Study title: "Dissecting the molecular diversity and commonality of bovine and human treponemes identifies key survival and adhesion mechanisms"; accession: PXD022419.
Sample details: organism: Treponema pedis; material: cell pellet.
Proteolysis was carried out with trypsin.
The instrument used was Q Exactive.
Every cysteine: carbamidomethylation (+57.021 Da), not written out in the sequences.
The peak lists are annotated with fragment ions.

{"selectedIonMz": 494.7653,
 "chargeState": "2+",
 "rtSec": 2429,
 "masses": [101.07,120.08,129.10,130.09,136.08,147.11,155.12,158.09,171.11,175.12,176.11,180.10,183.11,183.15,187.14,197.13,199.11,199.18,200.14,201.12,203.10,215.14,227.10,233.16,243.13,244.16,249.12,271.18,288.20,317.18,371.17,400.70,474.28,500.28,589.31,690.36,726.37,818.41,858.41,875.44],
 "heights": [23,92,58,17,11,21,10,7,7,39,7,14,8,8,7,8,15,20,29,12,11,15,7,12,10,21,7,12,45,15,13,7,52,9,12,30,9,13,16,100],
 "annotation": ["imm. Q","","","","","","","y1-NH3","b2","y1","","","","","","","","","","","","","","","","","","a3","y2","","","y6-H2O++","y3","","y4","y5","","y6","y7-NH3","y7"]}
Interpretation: IGQTDWLR
Confidence: 99%
Other contenders: n/a
Molecular formula: C44H69N13O13
Calculated monoisotopic mass: 987.5138 Da
Backbone bonds with an ion: 7 of 7
Precursor neutral mass: 987.516 Da